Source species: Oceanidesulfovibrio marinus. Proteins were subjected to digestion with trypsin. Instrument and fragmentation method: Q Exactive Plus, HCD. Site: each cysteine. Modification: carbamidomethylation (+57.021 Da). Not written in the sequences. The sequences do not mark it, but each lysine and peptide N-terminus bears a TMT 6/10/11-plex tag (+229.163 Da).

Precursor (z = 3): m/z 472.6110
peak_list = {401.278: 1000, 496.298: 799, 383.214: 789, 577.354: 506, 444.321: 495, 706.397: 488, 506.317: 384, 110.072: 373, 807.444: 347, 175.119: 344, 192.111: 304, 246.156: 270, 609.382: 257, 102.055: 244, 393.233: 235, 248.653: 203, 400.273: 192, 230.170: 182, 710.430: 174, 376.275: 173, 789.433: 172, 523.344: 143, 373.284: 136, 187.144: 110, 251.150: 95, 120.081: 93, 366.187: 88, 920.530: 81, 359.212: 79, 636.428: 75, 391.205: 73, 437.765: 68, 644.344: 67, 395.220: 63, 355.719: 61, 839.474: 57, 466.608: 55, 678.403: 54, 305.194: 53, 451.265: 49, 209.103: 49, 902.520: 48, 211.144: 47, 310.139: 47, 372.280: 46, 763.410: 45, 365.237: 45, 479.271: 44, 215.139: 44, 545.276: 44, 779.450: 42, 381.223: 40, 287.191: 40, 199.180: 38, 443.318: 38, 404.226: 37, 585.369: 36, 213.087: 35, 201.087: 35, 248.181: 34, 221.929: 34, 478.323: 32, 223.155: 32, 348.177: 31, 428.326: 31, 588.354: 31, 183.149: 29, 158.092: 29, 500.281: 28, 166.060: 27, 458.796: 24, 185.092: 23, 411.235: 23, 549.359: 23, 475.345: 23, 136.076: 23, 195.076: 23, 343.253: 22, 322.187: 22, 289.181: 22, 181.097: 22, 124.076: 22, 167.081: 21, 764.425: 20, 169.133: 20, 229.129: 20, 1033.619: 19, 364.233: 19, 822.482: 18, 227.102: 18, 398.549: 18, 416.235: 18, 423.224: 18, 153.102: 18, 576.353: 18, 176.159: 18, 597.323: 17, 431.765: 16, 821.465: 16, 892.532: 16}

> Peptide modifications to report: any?
The answer is no.

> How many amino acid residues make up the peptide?
It contains 10 residues.

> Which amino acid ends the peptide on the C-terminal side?
The residue is arginine (R).

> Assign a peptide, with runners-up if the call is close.
#1 YLAETLLHAR [0.99]

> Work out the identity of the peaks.
102.06 is imm E | 110.07 is imm H | 136.08 is imm Y | 158.09 is y1-NH3 | 175.12 is y1 | 187.14 is int(TL-CO) | 192.11 is y3++ | 201.09 is int(AE) | 209.10 is int(HA) | 215.14 is int(TL) | 223.16 is int(LH-CO) | 229.13 is y2-NH3 | 230.17 is whole tag | 246.16 is y2 | 248.65 is y4++ | 251.15 is int(LH) | 305.19 is y5++ | 322.19 is int(LHA) | 355.72 is y6++ | 364.23 is int(LLH) | 365.24 is a1 | 366.19 is y3-NH3 | 383.21 is y3 | 393.23 is b1 | 411.24 is y7-H2O++ | 466.61 is prec-H2O+++ | 478.32 is a2 | 479.27 is y4-NH3 | 496.30 is y4 | 506.32 is b2 | 549.36 is a3 | 577.35 is b3 | 609.38 is y5 | 678.40 is a4 | 706.40 is b4 | 710.43 is y6 | 779.45 is a5 | 789.43 is b5-H2O | 807.44 is b5 | 821.47 is y7-H2O | 839.47 is y7 | 892.53 is a6 | 902.52 is b6-H2O | 920.53 is b6 | 1033.62 is b7

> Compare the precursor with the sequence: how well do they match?
The expected m/z is 472.6118, making the error -1.7 ppm.

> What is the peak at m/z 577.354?
m/z 577.354 = b3; the first 3 residues (YLA), charge 1+.